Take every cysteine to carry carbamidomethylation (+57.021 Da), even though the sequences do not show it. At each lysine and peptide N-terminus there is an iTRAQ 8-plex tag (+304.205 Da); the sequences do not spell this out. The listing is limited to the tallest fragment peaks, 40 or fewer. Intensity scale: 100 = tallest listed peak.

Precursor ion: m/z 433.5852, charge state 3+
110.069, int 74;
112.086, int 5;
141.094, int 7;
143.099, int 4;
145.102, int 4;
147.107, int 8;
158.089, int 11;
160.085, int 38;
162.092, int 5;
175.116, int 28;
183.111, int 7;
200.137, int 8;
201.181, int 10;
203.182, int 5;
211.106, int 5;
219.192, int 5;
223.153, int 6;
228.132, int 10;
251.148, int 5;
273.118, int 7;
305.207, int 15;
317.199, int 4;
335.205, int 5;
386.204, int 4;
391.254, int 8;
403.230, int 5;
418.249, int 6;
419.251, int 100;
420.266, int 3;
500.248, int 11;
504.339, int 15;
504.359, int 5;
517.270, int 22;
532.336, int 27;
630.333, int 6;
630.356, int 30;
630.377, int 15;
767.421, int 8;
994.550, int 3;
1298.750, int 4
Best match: NIHLNLDR (high)
Modified residues: only the fixed ones
Molecular formula: C49[13C]7H95N18[15N]O16
Calculated mass: 1297.7409 Da
Error: -5.5 ppm
Cleavages seen: 6 of 7
Measured neutral mass: 1297.734 Da
Order not shown by the fragments: L6-D7
Marked peaks: imm. H (110.069), imm. R-NH3 (112.086), y1 (175.116), internal-LN-CO (200.137), internal-IH-CO (223.153), internal-LN (228.132), internal-IH (251.148), y2-NH3 (273.118), b3++ (335.205), y3-NH3 (386.204), a1 (391.254), y3 (403.230), b1 (419.251), y4-NH3 (500.248), a2 (504.339), y4 (517.270), b2 (532.336), y5 (630.356), y6 (767.421), parent (1298.750)

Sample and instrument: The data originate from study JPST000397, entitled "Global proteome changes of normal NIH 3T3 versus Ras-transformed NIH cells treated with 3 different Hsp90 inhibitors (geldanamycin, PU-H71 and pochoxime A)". Origin (species): Mus musculus. Conditions of this sample: material: cultured fibroblast cells; time: 24 h treatment; medium: DMEM with 10% fetal bovine serum; mixed in run: normal NIH-3T3 and Ras-transformed NIH-3T3 cells treated with vehicle (DMSO), geldanamycin, PU-H71 or pochoxime A. Digest: trypsin. Instrument of acquisition: TripleTOF 5600.